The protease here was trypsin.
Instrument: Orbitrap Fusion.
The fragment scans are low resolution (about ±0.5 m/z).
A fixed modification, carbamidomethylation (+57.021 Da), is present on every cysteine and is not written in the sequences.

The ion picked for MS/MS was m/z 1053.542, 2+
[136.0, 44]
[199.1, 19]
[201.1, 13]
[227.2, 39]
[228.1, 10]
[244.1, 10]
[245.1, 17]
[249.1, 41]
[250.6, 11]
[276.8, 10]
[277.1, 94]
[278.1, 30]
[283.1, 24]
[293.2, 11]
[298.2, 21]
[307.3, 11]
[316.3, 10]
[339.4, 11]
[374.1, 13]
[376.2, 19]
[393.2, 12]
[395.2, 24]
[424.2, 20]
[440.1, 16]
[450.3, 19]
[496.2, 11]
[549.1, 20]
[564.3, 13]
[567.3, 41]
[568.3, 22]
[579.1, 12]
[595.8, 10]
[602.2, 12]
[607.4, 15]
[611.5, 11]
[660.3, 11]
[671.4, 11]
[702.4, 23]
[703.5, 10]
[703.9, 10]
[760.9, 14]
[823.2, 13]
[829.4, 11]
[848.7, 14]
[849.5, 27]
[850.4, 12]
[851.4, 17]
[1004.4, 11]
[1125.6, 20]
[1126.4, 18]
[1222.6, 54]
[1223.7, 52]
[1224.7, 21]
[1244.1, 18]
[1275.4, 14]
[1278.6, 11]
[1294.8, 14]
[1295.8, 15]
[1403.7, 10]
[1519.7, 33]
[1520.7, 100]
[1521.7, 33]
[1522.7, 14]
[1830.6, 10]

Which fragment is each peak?
393.2 -> y3, 702.4 -> y6, 849.5 -> y7, 1125.6 -> y9, 1222.6 -> y10, 1519.7 -> y13, 760.9 -> y13++, 277.1 -> b2, 440.1 -> b3, 376.2 -> y3-NH3, 249.1 -> a2, 703.5 -> y6 isotope, 850.4 -> y7 isotope, 1223.7 -> y10 isotope

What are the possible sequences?
* YIYFPEAPFEFPIVAFR | 0.99

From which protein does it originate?
Thioesterase (Tery_1343, Q116B6), residues 182 to 198.

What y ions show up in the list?
y3, y6, y7, y9, y10 and y13.